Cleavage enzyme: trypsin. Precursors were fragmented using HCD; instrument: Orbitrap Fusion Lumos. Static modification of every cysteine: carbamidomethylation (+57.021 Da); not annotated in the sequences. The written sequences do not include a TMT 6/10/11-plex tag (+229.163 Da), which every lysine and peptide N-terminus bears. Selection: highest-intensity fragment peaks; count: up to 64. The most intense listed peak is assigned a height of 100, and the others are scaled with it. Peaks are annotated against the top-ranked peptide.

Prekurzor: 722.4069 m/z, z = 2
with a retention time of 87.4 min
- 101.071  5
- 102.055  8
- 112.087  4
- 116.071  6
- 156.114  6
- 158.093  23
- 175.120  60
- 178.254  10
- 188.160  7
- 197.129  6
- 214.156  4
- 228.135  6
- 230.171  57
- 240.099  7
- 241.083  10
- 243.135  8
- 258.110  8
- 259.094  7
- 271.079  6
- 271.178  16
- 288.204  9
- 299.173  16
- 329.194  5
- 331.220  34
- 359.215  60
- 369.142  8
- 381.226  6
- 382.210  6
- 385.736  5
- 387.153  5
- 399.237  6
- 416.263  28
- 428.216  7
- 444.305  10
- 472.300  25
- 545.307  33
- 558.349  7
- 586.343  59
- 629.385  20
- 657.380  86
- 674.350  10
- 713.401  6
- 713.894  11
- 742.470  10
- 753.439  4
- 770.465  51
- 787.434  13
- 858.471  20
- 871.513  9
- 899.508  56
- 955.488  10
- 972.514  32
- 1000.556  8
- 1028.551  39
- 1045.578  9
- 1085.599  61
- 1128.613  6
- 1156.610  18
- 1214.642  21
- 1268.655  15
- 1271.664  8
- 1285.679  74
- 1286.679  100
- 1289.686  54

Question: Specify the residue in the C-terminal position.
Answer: It is arginine (R).

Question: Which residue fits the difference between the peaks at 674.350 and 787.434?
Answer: Between the peaks lies a gap of 113.084, matching leucine or isoleucine (L/I), for which the residue mass is 113.084.

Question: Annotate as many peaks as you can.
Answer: 175.12: y1; 288.20: y2; 416.26: y3; 545.31: y4; 674.35: y5; 787.43: y6; 858.47: y7; 972.51: y8; 1085.60: y9; 359.22: b1; 472.30: b2; 586.34: b3; 657.38: b4; 770.47: b5; 899.51: b6; 1028.55: b7; 1156.61: b8; 158.09: y1-NH3; 271.18: y2-NH3; 399.24: y3-NH3; 955.49: y8-NH3; 753.44: b5-NH3; 331.22: a1; 444.31: a2; 558.35: a3; 629.39: a4; 742.47: a5; 871.51: a6; 1000.56: a7; 1128.61: a8; 713.40: precursor-H2O^2+; 713.89: precursor-NH3^2+; 228.14: LN internal; 240.10: EQ-H2O internal; 241.08: EE-H2O internal; 243.14: LE internal; 258.11: EQ internal; 259.09: EE internal; 299.17: LNA internal; 369.14: EEQ-H2O internal; 387.15: EEQ internal; 428.22: NALE internal; 101.07: Imm-Q; 102.06: Imm-E; 112.09: Imm-R-NH3; 230.17: intact tag

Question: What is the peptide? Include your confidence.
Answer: ELNALEEQLR
Probability: 0.99

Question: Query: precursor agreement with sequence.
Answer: A theoretical m/z of 722.4039 puts the error at +4.2 ppm.

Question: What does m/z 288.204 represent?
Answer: Ion: y2. m/z: 288.204. Corresponds to the last 2 residues (LR), charge 1+.

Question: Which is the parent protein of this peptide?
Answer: Chaperone protein ClpB (clpB, B8FXB9), residues 514 to 523.